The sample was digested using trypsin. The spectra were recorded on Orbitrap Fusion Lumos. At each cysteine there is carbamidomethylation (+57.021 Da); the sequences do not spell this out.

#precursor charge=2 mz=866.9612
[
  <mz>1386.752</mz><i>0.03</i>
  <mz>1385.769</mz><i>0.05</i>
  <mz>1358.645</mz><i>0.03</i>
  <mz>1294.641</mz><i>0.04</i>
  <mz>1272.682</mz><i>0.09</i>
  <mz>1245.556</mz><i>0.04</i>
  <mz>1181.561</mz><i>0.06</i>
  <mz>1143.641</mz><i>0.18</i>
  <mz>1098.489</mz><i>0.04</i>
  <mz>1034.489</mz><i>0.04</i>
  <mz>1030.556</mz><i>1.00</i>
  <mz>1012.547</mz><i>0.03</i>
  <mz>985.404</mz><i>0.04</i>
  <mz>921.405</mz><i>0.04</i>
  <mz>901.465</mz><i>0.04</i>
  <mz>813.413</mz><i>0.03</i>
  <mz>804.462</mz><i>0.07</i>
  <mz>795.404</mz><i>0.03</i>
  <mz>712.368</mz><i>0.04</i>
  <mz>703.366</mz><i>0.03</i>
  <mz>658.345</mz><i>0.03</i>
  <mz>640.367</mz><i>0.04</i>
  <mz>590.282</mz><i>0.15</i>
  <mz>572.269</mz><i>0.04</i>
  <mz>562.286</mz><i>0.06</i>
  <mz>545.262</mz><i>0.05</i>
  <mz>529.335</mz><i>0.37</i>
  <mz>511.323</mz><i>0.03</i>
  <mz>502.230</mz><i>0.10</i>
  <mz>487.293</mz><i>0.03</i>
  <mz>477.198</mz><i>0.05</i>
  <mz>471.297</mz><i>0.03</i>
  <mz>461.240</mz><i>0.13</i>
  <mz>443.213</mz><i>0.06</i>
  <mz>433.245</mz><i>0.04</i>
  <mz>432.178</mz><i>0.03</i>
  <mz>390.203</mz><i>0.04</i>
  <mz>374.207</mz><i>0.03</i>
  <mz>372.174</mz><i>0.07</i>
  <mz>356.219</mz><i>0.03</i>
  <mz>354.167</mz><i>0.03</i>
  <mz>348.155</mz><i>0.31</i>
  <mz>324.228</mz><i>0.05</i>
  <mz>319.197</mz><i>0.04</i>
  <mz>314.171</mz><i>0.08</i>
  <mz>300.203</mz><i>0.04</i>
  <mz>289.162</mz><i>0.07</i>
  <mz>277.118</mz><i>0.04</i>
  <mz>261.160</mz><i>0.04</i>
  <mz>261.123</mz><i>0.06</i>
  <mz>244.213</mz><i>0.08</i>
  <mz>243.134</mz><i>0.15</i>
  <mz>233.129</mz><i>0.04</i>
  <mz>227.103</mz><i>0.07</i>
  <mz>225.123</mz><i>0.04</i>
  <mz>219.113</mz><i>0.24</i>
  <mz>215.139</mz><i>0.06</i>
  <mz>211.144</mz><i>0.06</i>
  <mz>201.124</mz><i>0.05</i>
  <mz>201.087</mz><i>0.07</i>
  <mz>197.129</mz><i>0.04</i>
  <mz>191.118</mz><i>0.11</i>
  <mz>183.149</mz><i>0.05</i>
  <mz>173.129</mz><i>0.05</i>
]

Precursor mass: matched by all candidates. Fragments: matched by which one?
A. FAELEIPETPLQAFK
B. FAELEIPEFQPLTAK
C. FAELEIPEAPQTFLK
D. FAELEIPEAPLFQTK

B

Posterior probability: 99%
What each peak is:
183.15 IP-CO internal
191.12 a2
197.13 LT-H2O internal
201.09 AE internal
201.12 y2-NH3
211.14 IP internal
215.14 LT internal
219.11 b2
225.12 EL-H2O internal
227.10 PE internal
243.13 EL internal
277.12 EF internal
314.17 AEL internal
319.20 y3
348.16 b3
354.17 ELE-H2O internal
356.22 LEI internal
372.17 ELE internal
433.25 a4
443.21 AELE internal
461.24 b4
502.23 PEFQ internal
511.32 y5-H2O
529.34 y5
562.29 a5
572.27 b5-H2O
590.28 b5
640.37 y6-NH3
703.37 b6
712.37 PEFQPL internal
804.46 y7
1012.55 y9-H2O
1030.56 y9
1143.64 y10
1272.68 y11
1385.77 y12